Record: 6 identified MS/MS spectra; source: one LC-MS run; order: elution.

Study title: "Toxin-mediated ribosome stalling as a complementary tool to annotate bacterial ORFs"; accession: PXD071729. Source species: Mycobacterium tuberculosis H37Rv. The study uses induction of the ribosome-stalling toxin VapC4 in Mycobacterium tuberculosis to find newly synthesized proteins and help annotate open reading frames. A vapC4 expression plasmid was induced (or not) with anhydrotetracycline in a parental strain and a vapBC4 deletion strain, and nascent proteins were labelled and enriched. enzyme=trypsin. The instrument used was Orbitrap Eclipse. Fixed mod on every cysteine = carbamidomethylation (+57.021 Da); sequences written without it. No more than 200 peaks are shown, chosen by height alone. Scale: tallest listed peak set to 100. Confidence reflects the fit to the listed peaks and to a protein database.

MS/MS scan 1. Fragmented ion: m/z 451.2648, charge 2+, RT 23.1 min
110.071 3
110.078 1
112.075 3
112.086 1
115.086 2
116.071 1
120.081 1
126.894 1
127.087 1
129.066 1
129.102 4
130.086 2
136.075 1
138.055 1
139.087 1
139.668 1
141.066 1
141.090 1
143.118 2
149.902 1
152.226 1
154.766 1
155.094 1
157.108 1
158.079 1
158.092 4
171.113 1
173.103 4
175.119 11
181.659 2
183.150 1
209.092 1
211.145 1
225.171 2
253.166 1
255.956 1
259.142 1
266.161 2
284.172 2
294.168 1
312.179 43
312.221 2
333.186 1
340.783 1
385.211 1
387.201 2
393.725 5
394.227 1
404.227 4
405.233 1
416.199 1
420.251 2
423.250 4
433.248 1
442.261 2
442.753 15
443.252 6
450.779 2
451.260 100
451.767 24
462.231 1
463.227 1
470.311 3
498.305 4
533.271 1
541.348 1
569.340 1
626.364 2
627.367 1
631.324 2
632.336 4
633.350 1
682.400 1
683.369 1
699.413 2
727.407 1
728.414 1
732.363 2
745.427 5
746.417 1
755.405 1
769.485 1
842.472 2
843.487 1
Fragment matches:
m/z 175.119: y1 +R
m/z 333.186: y3 +GT
m/z 404.227: y4 +A
m/z 533.271: y5 +E
m/z 632.336: y6 +V
m/z 745.427: y7 +L
m/z 498.305: b4
m/z 569.340: b5 +A
m/z 626.364: b6 +G
m/z 727.407: b7 +T
m/z 157.108: y1-H2O
m/z 158.092: y1-NH3
m/z 259.142: y2-NH3
m/z 387.201: y4-NH3
m/z 253.166: b2-NH3
m/z 470.311: a4
m/z 541.348: a5
m/z 699.413: a7
m/z 442.261: precursor-H2O++
m/z 442.753: precursor-NH3++
m/z 112.086: imm. R-NH3
m/z 405.233: y4 13C
m/z 443.252: precursor-NH3++ 13C
m/z 627.367: b6 13C
Peptide call: RLVEAGTR
Est. probability: 0.99
Calculated mass: 900.5141 Da
Neutral mass: 900.515 Da

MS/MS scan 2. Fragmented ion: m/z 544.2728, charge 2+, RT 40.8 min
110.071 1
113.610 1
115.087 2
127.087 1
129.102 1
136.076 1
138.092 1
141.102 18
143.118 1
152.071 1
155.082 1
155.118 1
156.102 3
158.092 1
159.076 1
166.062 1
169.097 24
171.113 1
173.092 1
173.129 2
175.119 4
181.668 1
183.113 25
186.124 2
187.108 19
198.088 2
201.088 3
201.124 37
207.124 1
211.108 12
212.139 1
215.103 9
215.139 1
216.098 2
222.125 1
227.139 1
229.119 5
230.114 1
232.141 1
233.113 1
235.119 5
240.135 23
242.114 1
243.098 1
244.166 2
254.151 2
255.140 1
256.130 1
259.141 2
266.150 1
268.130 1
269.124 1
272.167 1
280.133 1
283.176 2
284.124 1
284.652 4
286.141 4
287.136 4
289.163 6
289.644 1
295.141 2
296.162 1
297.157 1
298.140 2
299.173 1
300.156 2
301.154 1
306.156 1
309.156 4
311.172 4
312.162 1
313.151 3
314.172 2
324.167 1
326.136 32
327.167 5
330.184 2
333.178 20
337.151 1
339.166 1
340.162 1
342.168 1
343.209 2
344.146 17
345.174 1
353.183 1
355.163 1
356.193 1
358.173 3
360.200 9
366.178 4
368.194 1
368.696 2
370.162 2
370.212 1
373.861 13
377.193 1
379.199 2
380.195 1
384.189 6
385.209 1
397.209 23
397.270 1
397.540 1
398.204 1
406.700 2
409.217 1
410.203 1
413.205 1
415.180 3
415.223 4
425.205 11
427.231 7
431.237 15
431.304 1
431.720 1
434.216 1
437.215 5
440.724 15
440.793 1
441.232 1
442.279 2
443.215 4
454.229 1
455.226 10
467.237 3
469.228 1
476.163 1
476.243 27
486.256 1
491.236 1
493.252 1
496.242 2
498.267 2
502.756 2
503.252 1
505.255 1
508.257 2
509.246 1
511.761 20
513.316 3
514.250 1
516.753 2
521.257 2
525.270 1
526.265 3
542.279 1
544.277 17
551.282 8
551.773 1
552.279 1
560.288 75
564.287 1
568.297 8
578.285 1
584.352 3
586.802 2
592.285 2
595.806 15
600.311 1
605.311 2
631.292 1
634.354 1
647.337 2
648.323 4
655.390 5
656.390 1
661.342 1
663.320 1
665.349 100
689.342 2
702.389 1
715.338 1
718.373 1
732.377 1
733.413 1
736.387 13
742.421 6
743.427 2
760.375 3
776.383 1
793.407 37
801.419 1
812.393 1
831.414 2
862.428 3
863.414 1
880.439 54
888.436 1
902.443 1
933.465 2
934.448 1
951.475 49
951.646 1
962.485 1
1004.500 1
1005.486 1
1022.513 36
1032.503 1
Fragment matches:
m/z 175.119: y1 +R
m/z 232.141: y2 +G
m/z 360.200: y4 +GA
m/z 171.113: b2 +GL
m/z 286.141: b3 +D
m/z 415.180: b4 +E
m/z 514.250: b5 +V
m/z 158.092: y1-NH3
m/z 268.130: b3-H2O
m/z 496.242: b5-H2O
m/z 143.118: a2
m/z 486.256: a5
Peptide call: GLDEVVDGAGR
Est. probability: 0.90
Calculated mass: 1086.5306 Da
Neutral mass: 1086.531 Da
Probable co-eluting peptide: EVDVAPAASGAPHAAGGR, 3+, precursor 544.94. Ions: b2 229.119, y3 289.163, b3 344.146, y5 431.237, b4 443.215, y6 568.297, y7 665.349, y8 736.387, y9 793.407, y10 880.439, y11 951.475, y12 1022.513

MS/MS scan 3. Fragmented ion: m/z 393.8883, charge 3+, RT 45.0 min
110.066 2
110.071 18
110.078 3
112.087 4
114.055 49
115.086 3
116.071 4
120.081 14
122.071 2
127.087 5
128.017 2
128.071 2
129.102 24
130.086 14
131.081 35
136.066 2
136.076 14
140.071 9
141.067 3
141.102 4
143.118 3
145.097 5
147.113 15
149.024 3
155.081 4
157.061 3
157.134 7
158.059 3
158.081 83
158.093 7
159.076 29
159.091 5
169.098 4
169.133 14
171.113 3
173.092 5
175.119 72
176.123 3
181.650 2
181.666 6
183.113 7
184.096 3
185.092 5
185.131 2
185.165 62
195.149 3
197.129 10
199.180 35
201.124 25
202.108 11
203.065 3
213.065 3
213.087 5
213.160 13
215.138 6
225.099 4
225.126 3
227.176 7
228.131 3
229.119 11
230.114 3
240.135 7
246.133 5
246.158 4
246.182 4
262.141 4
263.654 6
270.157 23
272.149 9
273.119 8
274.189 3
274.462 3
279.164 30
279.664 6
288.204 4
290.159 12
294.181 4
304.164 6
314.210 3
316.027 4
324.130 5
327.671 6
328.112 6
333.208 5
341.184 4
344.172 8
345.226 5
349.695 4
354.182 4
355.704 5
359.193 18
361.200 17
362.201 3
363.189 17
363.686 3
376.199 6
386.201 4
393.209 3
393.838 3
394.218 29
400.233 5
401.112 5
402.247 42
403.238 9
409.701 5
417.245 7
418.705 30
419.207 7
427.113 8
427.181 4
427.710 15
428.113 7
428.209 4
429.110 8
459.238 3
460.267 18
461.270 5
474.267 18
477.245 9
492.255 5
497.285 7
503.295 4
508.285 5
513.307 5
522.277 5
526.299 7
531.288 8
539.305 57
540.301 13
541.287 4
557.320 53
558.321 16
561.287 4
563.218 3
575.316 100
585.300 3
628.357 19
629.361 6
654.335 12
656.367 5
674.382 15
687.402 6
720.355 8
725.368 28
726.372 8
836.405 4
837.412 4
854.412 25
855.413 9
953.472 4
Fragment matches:
m/z 175.119: y1 +R
m/z 274.189: y2 +V
m/z 345.226: y3 +A
m/z 402.247: y4 +G
m/z 539.305: y5 +H
m/z 270.157: y5++
m/z 654.335: y6 +D
m/z 327.671: y6++
m/z 725.368: y7 +A
m/z 363.189: y7++
m/z 854.412: y8 +E
m/z 427.710: y8++
m/z 477.245: y9++ +V
m/z 227.176: b2 +LL
m/z 158.093: y1-NH3
m/z 522.277: y5-NH3
m/z 354.182: y7-H2O++
m/z 836.405: y8-H2O
m/z 418.705: y8-H2O++
m/z 199.180: a2
m/z 324.130: internal ADH
m/z 110.071: imm. H
m/z 112.087: imm. R-NH3
m/z 176.123: y1 13C
m/z 419.207: y8-H2O++ 13C
m/z 428.209: y8++ 13C
m/z 726.372: y7 13C
m/z 837.412: y8-H2O 13C
m/z 855.413: y8 13C
Peptide call: LLVEADHGAVR
Est. probability: 0.99
Calculated mass: 1178.6408 Da
Neutral mass: 1178.643 Da
Probable co-eluting peptide: SAAPVWR, 2+, precursor 393.72. Ions: b2 159.076, b3 230.114, y2 361.200, y3 460.267, y4 557.320, y5 628.357

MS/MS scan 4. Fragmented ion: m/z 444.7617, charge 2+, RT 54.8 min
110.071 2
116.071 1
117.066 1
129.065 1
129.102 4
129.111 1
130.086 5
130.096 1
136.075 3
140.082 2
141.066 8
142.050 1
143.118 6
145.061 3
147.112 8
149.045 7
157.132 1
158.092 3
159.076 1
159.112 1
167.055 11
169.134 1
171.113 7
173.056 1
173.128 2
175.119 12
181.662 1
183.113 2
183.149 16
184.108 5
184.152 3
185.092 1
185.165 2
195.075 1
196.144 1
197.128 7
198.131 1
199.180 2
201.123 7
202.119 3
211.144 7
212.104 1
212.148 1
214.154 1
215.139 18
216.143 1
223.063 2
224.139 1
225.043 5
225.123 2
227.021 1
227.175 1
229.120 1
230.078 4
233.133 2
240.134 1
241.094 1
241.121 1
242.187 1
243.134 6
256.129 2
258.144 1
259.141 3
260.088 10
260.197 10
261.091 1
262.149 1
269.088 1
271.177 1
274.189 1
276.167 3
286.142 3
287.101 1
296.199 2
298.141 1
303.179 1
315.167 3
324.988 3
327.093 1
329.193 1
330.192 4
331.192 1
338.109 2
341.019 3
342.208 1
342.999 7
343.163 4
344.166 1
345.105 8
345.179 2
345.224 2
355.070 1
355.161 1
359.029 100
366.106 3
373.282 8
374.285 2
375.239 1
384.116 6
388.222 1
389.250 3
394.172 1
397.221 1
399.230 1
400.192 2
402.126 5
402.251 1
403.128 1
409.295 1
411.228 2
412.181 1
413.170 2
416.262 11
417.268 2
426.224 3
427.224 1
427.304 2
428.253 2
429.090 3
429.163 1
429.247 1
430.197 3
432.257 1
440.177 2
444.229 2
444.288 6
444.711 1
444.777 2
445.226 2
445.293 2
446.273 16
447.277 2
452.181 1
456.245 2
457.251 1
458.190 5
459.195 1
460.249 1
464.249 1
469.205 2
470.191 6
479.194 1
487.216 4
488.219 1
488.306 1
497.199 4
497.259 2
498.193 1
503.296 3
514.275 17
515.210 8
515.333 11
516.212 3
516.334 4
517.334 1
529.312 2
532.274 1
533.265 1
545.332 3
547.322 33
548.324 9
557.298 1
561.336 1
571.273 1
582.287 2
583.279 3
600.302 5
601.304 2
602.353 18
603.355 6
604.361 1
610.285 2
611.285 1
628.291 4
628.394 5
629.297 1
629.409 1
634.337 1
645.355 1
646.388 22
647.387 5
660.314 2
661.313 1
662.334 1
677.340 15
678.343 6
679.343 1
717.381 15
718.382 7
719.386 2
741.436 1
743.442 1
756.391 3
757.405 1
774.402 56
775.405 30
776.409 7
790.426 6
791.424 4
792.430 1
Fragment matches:
m/z 175.119: y1 +R
m/z 276.167: y2 +T
m/z 389.250: y3 +L
m/z 547.322: y5 +TG
m/z 646.388: y6 +V
m/z 243.134: b2 +EL
m/z 158.092: y1-NH3
m/z 259.141: y2-NH3
m/z 429.247: y4-NH3
m/z 529.312: y5-H2O
m/z 225.123: b2-H2O
m/z 215.139: a2
m/z 216.143: a2 13C
m/z 548.324: y5 13C
m/z 647.387: y6 13C
Peptide call: ELVTGLTR
Est. probability: 0.98
Calculated mass: 887.5076 Da
Neutral mass: 887.509 Da
Probable co-eluting peptide: IGDGGDLLK, 2+, precursor 444.25. Ions: y1 147.112, b2 171.113, y2 260.197, b3 286.142, b4 343.163, y3 373.282, y4 488.306, b6 515.210, y5 545.332, y6 602.353, b7 628.291, y7 717.381, y8 774.402

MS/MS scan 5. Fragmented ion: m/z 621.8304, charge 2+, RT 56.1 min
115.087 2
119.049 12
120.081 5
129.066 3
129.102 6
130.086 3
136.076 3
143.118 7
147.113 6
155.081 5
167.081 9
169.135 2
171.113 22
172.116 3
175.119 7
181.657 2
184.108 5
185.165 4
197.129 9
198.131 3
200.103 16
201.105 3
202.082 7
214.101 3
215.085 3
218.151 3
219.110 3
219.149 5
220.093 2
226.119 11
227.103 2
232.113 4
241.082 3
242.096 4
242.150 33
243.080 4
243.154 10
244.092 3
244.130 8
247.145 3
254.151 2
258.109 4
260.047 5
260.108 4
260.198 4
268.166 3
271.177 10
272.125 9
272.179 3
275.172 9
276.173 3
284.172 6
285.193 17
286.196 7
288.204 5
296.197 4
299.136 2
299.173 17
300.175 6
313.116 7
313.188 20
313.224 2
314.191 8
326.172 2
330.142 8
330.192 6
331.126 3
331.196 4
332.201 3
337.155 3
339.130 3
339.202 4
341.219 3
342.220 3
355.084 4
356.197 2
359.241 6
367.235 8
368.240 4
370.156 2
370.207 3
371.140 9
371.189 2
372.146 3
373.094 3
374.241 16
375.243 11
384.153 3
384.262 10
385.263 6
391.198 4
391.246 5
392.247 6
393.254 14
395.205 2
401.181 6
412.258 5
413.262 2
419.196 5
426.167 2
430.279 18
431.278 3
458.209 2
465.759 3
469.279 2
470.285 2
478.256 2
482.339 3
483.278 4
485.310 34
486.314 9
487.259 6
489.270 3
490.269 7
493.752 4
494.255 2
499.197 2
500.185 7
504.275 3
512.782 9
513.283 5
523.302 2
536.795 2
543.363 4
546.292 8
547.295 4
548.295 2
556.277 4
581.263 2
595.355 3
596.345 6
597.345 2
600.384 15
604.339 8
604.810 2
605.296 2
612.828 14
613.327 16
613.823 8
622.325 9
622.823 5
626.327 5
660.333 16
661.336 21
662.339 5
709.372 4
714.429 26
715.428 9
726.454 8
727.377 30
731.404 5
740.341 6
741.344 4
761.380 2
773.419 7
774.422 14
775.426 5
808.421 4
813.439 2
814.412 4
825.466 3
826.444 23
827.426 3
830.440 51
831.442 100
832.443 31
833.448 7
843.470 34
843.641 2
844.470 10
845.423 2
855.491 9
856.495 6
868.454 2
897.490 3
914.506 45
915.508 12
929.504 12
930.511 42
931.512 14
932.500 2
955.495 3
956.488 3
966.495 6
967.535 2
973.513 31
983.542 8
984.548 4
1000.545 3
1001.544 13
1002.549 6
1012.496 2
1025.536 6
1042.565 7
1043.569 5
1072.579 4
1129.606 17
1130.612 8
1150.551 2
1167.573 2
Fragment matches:
m/z 147.113: y1 +K
m/z 260.198: y2 +I
m/z 485.310: y4 +PQ
m/z 726.454: y6 +LQ
m/z 855.491: y7 +E
m/z 260.108: b2 +QM
m/z 129.102: y1-H2O
m/z 130.086: y1-NH3
m/z 596.345: y5-NH3
m/z 483.278: y8-H2O++
m/z 242.096: b2-H2O
m/z 243.080: b2-NH3
m/z 370.156: b3-H2O
m/z 371.140: b3-NH3
m/z 499.197: b4-H2O
m/z 500.185: b4-NH3
m/z 740.341: b6-H2O
m/z 232.113: a2
m/z 612.828: precursor-H2O++
m/z 372.146: b3-NH3 13C
m/z 486.314: y4 13C
m/z 597.345: y5-NH3 13C
m/z 613.327: precursor-H2O++ 13C
m/z 613.823: precursor-H2O++ 13C2
m/z 741.344: b6-H2O 13C
m/z 856.495: y7 13C
Peptide call: QMQELQPQIK
Est. probability: 0.90
Calculated mass: 1241.6438 Da
Neutral mass: 1241.646 Da
Probable co-eluting peptide: IGAAVGINGDVGAK, 2+, precursor 621.35. Ions: b2 171.113, y2 218.151, b3 242.150, y3 275.172, b4 313.188, y4 374.241, b5 412.258, b6 469.279, y5 489.270, y6 546.292, y7 660.333, y8 773.419, y9 830.440, b10 868.454, y10 929.504, y11 1000.545

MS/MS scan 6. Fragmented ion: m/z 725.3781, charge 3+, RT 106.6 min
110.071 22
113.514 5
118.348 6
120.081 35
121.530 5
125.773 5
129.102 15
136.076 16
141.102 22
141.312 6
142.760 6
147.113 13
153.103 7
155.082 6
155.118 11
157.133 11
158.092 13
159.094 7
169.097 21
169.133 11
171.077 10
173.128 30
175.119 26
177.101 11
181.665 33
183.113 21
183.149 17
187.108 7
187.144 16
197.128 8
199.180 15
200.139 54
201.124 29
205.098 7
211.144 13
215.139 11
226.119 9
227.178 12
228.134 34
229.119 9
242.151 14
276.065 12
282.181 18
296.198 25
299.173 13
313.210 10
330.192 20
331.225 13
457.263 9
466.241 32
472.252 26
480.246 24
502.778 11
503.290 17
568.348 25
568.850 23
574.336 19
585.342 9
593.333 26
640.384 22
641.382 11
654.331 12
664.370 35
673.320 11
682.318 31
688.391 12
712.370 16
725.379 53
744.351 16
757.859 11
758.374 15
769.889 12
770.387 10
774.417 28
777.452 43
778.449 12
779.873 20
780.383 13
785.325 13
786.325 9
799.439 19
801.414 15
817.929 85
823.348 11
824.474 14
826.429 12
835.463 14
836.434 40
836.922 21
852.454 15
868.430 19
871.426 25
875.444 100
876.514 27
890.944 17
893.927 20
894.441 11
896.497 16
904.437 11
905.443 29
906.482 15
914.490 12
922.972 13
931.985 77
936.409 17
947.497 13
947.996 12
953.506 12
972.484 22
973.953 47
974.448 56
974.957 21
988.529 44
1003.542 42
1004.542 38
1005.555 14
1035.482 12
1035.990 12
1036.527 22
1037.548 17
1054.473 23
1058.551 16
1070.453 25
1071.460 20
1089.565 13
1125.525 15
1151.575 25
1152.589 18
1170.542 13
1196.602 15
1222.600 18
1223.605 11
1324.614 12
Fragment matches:
m/z 175.119: y1 +R
m/z 472.252: y4 +PAE
m/z 585.342: y5 +L
m/z 871.426: y8 +GDN
m/z 972.484: y9 +T
m/z 211.144: b2 +IP
m/z 905.443: b8
m/z 1089.565: b10 +LA
m/z 158.092: y1-NH3
m/z 183.149: a2
m/z 725.379: precursor+++
m/z 136.076: imm. Y
Peptide call: IPYAIAM[+15.9949]ELALTGDNLPAER
Est. probability: 0.90
Calculated mass: 2173.1089 Da
Neutral mass: 2173.112 Da